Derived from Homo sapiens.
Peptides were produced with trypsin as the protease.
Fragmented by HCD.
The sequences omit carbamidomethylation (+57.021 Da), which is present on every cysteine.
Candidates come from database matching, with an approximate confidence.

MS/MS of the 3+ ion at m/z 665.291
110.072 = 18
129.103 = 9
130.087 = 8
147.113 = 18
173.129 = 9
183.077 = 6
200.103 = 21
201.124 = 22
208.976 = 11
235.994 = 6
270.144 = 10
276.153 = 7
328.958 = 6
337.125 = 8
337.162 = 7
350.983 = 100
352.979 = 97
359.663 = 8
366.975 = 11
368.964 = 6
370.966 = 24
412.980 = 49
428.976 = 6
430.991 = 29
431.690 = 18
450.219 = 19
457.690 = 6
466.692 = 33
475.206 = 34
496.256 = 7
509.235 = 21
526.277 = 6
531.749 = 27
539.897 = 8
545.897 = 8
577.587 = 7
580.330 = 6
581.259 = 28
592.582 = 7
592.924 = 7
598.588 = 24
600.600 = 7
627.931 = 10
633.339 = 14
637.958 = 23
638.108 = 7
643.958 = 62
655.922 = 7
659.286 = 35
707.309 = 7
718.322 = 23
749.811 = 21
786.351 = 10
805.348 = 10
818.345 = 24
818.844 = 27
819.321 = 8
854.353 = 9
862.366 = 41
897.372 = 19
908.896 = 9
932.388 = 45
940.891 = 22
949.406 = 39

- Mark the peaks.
  147.113: y1 +K; 276.153: y2 +E; 450.219: y4 +SS; 581.259: y5 +M; 718.322: y6 +H; 359.663: y6 2+; 805.348: y7 +S; 862.366: y8 +G; 431.690: y8 2+; 949.406: y9 +S; 475.206: y9 2+; 531.749: y10 2+ +L; 749.811: y14 2+; 818.345: y15 2+ +H; 897.372: y17 2+ +SA; 598.588: y17 3+; 940.891: y18 2+ +S; 201.124: b2 +LS; 496.256: b5 +SAH; 932.388: b9; 466.692: b9 2+; 707.309: b14 2+; 129.103: y1-H2O; 130.087: y1-NH3; 908.896: y18-CH4SO 2+; 270.144: b3-H2O; 457.690: b9-H2O 2+; 173.129: a2; 643.958: precursor-CH4SO 3+; 659.286: precursor-H2O 3+; 110.072: imm(H); 818.844: y15 2+ M+1

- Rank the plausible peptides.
  LSSAHSM[+15.9949]SDLSGSHMSSEK
Estimated probability: 0.99